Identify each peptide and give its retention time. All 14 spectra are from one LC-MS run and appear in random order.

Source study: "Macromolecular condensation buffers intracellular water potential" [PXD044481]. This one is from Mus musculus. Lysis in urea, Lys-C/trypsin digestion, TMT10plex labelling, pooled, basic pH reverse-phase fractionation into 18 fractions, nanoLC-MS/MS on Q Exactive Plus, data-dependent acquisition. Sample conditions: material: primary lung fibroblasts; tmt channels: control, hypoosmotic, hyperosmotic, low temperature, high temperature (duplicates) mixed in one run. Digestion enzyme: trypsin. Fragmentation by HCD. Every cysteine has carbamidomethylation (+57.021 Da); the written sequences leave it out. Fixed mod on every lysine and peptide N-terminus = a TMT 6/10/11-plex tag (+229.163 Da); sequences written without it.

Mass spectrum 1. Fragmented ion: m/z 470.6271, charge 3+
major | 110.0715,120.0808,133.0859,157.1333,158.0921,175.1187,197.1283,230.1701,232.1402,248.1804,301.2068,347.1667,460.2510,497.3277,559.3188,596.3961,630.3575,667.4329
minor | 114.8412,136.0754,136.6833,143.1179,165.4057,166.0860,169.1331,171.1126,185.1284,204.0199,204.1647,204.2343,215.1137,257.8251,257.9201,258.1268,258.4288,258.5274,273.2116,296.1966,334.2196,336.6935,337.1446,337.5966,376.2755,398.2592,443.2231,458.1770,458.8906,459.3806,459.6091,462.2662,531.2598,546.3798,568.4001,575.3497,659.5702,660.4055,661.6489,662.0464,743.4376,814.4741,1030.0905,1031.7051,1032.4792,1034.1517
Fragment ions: 143.1179 [int(VA-CO)], 157.1333 [int(AI-CO)], 158.0921 [y1-NH3], 169.1331 [int(PV-CO)], 171.1126 [int(VA)], 175.1187 [y1], 185.1284 [int(AI)], 197.1283 [int(PV)], 215.1137 [y2-NH3], 230.1701 [intact tag], 232.1402 [y2], 273.2116 [a1], 296.1966 [int(PVV)], 301.2068 [b1], 347.1667 [y3], 398.2592 [b2], 443.2231 [y4-NH3], 460.2510 [y4], 497.3277 [b3], 559.3188 [y5], 568.4001 [a4], 596.3961 [b4], 630.3575 [y6], 667.4329 [b5], 743.4376 [y7], 814.4741 [y8]
Assignment: APVVAIAVLDGR (secure, 99%)
Elution time: 135.7 minutes

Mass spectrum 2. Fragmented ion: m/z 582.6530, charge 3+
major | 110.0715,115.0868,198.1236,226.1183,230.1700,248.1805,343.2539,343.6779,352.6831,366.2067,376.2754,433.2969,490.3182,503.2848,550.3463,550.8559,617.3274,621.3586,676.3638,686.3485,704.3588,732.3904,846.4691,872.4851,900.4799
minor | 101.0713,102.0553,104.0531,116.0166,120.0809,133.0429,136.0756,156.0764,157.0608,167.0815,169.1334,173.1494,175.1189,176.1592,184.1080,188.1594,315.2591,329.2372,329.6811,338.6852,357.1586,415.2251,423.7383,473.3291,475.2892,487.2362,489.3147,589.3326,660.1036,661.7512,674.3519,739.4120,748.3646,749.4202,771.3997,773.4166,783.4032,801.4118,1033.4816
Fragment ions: 101.0713 [imm(Q)], 104.0531 [imm(M)], 133.0429 [imm(C(cam))], 198.1236 [int(PQ-CO)], 226.1183 [int(PQ)], 230.1700 [intact tag], 315.2591 [a1], 343.2539 [b1], 357.1586 [int(PQM)], 376.2754 [y1], 415.2251 [y6-NH3^2+], 423.7383 [y6^2+], 433.2969 [y2], 475.2892 [a2], 490.3182 [y3], 503.2848 [b2], 589.3326 [a3], 617.3274 [b3], 621.3586 [y4], 676.3638 [a4], 686.3485 [b4-H2O], 704.3588 [b4], 732.3904 [y5-NH3], 749.4202 [y5], 773.4166 [a5], 783.4032 [b5-H2O], 801.4118 [b5], 846.4691 [y6], 872.4851 [a6], 900.4799 [b6]
Assignment: LCNSPVPQMGGK (secure, 99%)
Elution time: 92.3 minutes

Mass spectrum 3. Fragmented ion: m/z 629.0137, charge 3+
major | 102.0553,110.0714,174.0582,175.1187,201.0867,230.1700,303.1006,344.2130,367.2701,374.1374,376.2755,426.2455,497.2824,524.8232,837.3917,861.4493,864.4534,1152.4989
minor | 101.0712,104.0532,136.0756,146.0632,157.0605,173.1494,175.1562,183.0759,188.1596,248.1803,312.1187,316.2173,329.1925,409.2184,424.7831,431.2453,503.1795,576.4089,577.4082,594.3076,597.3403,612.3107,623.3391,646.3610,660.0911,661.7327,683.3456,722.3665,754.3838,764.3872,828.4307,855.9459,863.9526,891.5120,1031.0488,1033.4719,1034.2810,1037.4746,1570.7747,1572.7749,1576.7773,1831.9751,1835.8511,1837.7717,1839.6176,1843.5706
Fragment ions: 101.0712 [imm(Q)], 102.0553 [imm(E)], 136.0756 [imm(Y)], 230.1700 [intact tag], 316.2173 [a1], 344.2130 [b1], 367.2701 [y2^2+], 376.2755 [y1], 424.7831 [y3^2+], 431.2453 [b2], 524.8232 [y5^2+], 594.3076 [b3], 623.3391 [precursor-NH3^3+], 646.3610 [y7^2+], 722.3665 [b4], 837.3917 [b5], 1037.4746 [b7], 1152.4989 [b8]
Assignment: NSYQDAEDKK (secure, 99%)
Elution time: 55.9 minutes

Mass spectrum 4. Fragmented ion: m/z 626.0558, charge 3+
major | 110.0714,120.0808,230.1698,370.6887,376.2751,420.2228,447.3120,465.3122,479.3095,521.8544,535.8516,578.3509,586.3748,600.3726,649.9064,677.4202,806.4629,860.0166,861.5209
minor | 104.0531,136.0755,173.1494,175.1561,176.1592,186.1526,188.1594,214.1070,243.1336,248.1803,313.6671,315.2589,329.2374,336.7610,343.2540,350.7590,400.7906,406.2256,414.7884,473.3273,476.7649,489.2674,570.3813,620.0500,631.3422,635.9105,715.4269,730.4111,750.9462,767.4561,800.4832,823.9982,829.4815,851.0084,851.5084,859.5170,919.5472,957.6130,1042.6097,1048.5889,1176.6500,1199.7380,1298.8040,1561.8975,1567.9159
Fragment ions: 104.0531 [imm(M)], 230.1698 [intact tag], 243.1336 [int(EI)], 315.2589 [a1], 343.2540 [b1], 350.7590 [b2^2+], 376.2751 [y1], 414.7884 [b3^2+], 447.3120 [y2], 479.3095 [b4^2+], 535.8516 [b5^2+], 578.3509 [y3], 600.3726 [b6^2+], 620.0500 [precursor-H2O^3+], 649.9064 [b7^2+], 677.4202 [y4], 715.4269 [b8^2+], 750.9462 [b9^2+], 767.4561 [y9^2+], 806.4629 [y5], 919.5472 [y6], 957.6130 [b4], 1048.5889 [y7], 1176.6500 [y8], 1199.7380 [b6], 1298.8040 [b7]
Assignment: LKQEIEVMAK (secure, 99%)
Elution time: 129.5 minutes

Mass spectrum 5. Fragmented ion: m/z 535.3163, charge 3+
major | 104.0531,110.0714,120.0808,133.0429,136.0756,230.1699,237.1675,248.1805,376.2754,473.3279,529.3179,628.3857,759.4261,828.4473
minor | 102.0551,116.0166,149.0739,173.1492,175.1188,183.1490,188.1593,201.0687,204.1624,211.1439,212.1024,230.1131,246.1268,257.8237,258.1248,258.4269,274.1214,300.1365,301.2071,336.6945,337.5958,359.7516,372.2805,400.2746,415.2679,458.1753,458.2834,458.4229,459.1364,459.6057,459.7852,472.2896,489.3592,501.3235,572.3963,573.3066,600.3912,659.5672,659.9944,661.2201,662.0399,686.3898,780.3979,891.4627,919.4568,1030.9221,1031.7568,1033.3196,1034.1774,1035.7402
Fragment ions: 102.0551 [imm(E)], 104.0531 [imm(M)], 133.0429 [imm(C(cam))], 230.1699 [intact tag], 237.1675 [y2^2+], 246.1268 [int(CI-CO)], 274.1214 [int(CI)], 301.2071 [b1], 372.2805 [a2], 376.2754 [y1], 400.2746 [b2], 473.3279 [y2], 501.3235 [a3], 529.3179 [b3], 572.3963 [y3], 600.3912 [a4], 628.3857 [b4], 759.4261 [b5], 891.4627 [a6], 919.4568 [b6]
Assignment: AVEVMCIVPK (secure, 99%)
Elution time: 127.4 minutes

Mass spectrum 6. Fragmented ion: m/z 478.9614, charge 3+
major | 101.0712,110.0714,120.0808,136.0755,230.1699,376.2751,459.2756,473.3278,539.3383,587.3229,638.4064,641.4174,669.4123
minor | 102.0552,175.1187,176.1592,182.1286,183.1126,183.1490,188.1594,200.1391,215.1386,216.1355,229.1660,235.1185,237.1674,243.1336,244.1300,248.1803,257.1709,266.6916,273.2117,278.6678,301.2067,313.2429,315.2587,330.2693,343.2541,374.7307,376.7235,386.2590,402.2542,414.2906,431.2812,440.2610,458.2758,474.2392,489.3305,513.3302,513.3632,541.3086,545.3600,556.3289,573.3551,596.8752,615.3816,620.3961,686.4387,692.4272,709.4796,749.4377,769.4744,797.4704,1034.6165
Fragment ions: 101.0712 [imm(Q)], 136.0755 [imm(Y)], 230.1699 [intact tag], 273.2117 [a1], 301.2067 [b1], 376.2751 [y1], 402.2542 [b2], 431.2812 [a3], 459.2756 [b3], 539.3383 [y2], 556.3289 [b4], 620.3961 [y3-H2O], 638.4064 [y3], 641.4174 [a5], 669.4123 [b5], 749.4377 [y4-NH3], 769.4744 [a6], 797.4704 [b6]
Assignment: ATGPLQVYK (secure, 99%)
Elution time: 92.7 minutes

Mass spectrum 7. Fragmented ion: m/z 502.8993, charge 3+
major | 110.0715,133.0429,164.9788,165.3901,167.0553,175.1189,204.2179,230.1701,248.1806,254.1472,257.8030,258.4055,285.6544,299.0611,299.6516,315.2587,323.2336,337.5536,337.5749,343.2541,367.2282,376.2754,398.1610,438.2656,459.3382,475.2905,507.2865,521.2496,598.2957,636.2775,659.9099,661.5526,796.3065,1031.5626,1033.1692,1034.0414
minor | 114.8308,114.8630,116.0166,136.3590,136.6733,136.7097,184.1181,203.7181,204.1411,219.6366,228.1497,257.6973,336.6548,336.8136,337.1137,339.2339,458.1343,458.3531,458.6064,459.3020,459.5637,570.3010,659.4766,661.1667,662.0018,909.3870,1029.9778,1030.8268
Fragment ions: 110.0715 [imm(H)], 133.0429 [imm(C(cam))], 175.1189 [y1], 184.1181 [b1^2+], 219.6366 [b2^2+], 230.1701 [intact tag], 299.6516 [b3^2+], 339.2339 [a1], 367.2282 [b1], 438.2656 [b2], 521.2496 [y4], 570.3010 [a3], 598.2957 [b3], 636.2775 [y5], 796.3065 [y6], 909.3870 [y7]
Assignment: HACLCDSCVR (secure, 99%)
Elution time: 45.5 minutes

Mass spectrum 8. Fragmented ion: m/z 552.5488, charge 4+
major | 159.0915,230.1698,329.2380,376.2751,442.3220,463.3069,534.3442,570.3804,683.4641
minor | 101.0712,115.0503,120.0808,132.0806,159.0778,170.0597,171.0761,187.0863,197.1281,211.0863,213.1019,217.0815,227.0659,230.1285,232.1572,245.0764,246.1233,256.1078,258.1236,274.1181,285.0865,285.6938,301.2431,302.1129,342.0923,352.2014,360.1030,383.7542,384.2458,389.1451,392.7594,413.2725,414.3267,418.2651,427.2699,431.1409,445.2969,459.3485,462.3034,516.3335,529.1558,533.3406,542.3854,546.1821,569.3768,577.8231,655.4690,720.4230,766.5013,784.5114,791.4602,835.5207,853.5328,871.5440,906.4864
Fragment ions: 101.0712 [imm(Q)], 159.0778 [int(AS)], 159.0915 [imm(W)], 217.0815 [int(DE-CO)], 227.0659 [int(DE-H2O)], 230.1285 [int(AW-CO)], 230.1698 [intact tag], 232.1572 [y2^2+], 245.0764 [int(DE)], 246.1233 [int(SW-CO)], 256.1078 [int(SW-H2O)], 258.1236 [int(AW)], 274.1181 [int(SW)], 301.2431 [a1], 302.1129 [int(WD)], 329.2380 [b1], 342.0923 [int(DED-H2O)], 352.2014 [y4-NH3^2+], 360.1030 [int(DED)], 376.2751 [y1], 389.1451 [int(SWD)], 414.3267 [a2], 431.1409 [int(DEDA)], 442.3220 [b2], 445.2969 [y2-H2O], 463.3069 [y2], 516.3335 [y3-H2O], 534.3442 [y3], 542.3854 [a3], 546.1821 [int(WDED)], 570.3804 [b3], 655.4690 [a4], 683.4641 [b4], 720.4230 [y4], 766.5013 [b5-H2O], 784.5114 [b5], 791.4602 [y5], 853.5328 [b6-H2O], 871.5440 [b6], 906.4864 [y6]
Assignment: VLQLTSWDEDAWASK (secure, 99%)
Elution time: 143.3 minutes

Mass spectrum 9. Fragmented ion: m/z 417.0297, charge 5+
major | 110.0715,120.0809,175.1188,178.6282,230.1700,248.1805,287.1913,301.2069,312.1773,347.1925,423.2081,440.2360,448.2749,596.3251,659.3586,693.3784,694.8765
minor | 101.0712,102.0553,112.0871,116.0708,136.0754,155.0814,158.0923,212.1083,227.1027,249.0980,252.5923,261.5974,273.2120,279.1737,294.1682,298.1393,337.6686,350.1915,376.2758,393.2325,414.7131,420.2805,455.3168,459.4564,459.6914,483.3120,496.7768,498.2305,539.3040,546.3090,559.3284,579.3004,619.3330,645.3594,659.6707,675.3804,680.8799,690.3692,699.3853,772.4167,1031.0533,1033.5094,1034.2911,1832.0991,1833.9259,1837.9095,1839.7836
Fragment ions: 101.0712 [imm(Q)], 102.0553 [imm(E)], 110.0715 [imm(H)], 112.0871 [imm(R-NH3)], 155.0814 [int(PG)], 158.0923 [y1-NH3], 175.1188 [y1], 212.1083 [y3-NH3^2+], 227.1027 [int(PE)], 230.1700 [intact tag], 287.1913 [b1], 294.1682 [y2-H2O], 298.1393 [int(PEA)], 312.1773 [y2], 347.1925 [y6^2+], 393.2325 [int(HRV)], 423.2081 [y3-NH3], 440.2360 [y3], 455.3168 [a3], 483.3120 [b3], 496.7768 [b7^2+], 539.3040 [y4], 546.3090 [b8^2+], 579.3004 [y5-NH3], 596.3251 [y5], 659.3586 [b10^2+], 693.3784 [y6], 694.8765 [b11^2+], 699.3853 [b5]
Assignment: GPVSEHRVPEAPGVQHR (secure, 99%)
Elution time: 52.7 minutes

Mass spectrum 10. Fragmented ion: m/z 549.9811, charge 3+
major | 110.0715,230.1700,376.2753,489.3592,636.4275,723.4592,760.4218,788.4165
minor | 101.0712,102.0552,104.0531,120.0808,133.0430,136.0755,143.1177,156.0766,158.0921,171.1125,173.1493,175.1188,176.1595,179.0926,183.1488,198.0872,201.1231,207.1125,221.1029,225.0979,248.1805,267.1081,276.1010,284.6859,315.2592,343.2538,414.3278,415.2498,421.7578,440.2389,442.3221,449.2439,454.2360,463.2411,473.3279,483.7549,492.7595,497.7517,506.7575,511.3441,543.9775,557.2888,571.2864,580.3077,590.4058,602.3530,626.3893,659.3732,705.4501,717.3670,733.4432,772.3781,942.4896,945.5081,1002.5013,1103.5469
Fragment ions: 102.0552 [imm(E)], 110.0715 [imm(H)], 120.0808 [imm(F)], 133.0430 [imm(C(cam))], 225.0979 [int(HS)], 230.1700 [intact tag], 267.1081 [int(EH)], 315.2592 [a1], 343.2538 [b1], 376.2753 [y1], 414.3278 [a2], 421.7578 [y5-H2O^2+], 442.3221 [b2], 454.2360 [b6-H2O^2+], 463.2411 [b6^2+], 489.3592 [y2], 497.7517 [b7-H2O^2+], 506.7575 [b7^2+], 543.9775 [precursor-H2O^3+], 571.2864 [b8-H2O^2+], 602.3530 [b3], 636.4275 [y3], 659.3732 [b4], 705.4501 [y4-H2O], 723.4592 [y4], 760.4218 [a5], 788.4165 [b5]
Assignment: LVCGEHSFIK (secure, 99%)
Elution time: 94.2 minutes

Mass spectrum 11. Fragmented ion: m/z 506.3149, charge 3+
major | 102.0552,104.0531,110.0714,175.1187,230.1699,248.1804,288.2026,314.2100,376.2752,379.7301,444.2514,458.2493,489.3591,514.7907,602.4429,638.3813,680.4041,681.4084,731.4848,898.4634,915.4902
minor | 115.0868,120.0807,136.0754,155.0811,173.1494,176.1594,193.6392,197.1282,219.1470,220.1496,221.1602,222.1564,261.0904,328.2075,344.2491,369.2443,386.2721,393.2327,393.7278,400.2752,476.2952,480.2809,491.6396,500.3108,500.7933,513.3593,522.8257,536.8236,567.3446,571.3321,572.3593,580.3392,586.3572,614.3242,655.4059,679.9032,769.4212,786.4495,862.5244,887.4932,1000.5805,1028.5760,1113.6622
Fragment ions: 102.0552 [imm(E)], 104.0531 [imm(M)], 193.6392 [b1^2+], 230.1699 [intact tag], 261.0904 [int(ME)], 328.2075 [b4^2+], 376.2752 [y1], 386.2721 [b1], 393.7278 [b5^2+], 458.2493 [b6^2+], 489.3591 [y2], 500.3108 [precursor-H2O^3+], 514.7907 [b7^2+], 567.3446 [b3-NH3], 571.3321 [b8^2+], 602.4429 [y3], 638.3813 [b4-NH3], 655.4059 [b4], 731.4848 [y4], 769.4212 [b5-NH3], 786.4495 [b5], 862.5244 [y5], 887.4932 [a6], 898.4634 [b6-NH3], 915.4902 [b6], 1000.5805 [a7], 1028.5760 [b7], 1113.6622 [y8-H2O]
Assignment: RPTAMELLK (secure, 99%)
Elution time: 95.5 minutes

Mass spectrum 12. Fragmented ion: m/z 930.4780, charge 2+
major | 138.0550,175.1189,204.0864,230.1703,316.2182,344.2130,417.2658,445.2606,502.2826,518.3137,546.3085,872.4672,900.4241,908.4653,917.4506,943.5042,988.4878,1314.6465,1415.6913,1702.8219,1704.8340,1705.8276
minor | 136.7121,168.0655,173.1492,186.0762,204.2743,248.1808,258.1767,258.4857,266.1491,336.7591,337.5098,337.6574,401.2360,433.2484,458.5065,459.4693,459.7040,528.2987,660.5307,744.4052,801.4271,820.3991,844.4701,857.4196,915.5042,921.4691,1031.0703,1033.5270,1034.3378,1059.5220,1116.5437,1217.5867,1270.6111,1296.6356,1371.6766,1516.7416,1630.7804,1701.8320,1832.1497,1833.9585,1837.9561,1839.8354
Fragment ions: 175.1189 [y1], 230.1703 [intact tag], 266.1491 [int(APP)], 316.2182 [a1], 344.2130 [b1], 417.2658 [a2], 445.2606 [b2], 518.3137 [a3], 528.2987 [b3-H2O], 546.3085 [b3], 744.4052 [b5], 801.4271 [b6], 820.3991 [y8], 844.4701 [a7], 872.4672 [b7], 900.4241 [y9-NH3], 915.5042 [a8], 917.4506 [y9], 921.4691 [precursor-H2O^2+], 943.5042 [b8], 988.4878 [y10], 1059.5220 [y11], 1116.5437 [y12], 1217.5867 [y13], 1296.6356 [y14-H2O], 1314.6465 [y14], 1415.6913 [y15], 1516.7416 [y16]
Assignment: NTTPTGAAPPAGMTSTR (secure, 99%)
Elution time: 58.3 minutes

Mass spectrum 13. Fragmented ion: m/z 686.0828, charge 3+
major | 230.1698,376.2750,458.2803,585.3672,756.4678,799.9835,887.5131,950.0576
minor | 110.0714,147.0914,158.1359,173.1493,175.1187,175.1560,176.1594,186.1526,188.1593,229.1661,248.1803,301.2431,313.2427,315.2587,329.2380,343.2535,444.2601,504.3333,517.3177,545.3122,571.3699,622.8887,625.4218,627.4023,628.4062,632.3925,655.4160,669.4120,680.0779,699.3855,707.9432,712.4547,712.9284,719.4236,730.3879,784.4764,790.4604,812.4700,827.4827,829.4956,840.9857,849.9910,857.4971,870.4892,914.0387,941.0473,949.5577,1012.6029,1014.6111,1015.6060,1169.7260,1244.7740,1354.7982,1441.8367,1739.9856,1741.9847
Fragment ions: 230.1698 [intact tag], 315.2587 [a1], 343.2535 [b1], 376.2750 [y1], 444.2601 [y6^2+], 458.2803 [b2], 504.3333 [y2], 517.3177 [a3], 545.3122 [b3], 585.3672 [b7^2+], 622.8887 [y7^2+], 625.4218 [int(PGLK)], 632.3925 [y3], 669.4120 [b9^2+], 680.0779 [precursor-H2O^3+], 699.3855 [b5], 707.9432 [y9^2+], 712.9284 [b10^2+], 719.4236 [y4], 756.4678 [y10^2+], 784.4764 [a6], 790.4604 [y5], 799.9835 [y11^2+], 812.4700 [b6], 840.9857 [b12^2+], 857.4971 [y12^2+], 870.4892 [y6-NH3], 887.5131 [y6], 1169.7260 [b7], 1244.7740 [y7]
Assignment: IDSPGLKPASQQK (secure, 99%)
Elution time: 79.2 minutes

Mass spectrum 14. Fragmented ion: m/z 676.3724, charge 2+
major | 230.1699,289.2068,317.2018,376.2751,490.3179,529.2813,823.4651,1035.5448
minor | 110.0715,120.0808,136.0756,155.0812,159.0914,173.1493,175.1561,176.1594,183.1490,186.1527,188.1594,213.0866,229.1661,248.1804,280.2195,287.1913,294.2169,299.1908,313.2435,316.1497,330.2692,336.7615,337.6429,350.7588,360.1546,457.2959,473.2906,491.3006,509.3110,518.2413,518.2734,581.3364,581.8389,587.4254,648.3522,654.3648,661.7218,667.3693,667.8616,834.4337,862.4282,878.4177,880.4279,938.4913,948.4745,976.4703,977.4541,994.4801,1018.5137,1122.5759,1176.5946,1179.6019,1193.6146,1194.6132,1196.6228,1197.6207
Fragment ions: 120.0808 [imm(F)], 159.0914 [imm(W)], 213.0866 [int(PD)], 230.1699 [intact tag], 289.2068 [a1], 317.2018 [b1], 360.1546 [int(PDF)], 376.2751 [y1], 473.2906 [y2-NH3], 490.3179 [y2], 518.2734 [y6^2+], 529.2813 [b3], 667.3693 [precursor-H2O^2+], 667.8616 [precursor-NH3^2+], 823.4651 [y4], 834.4337 [a5], 862.4282 [b5], 938.4913 [y5], 948.4745 [a6], 976.4703 [b6], 1018.5137 [y6-NH3], 1035.5448 [y6]
Assignment: SPDFWNK (probable, 95%)
Elution time: 101.5 minutes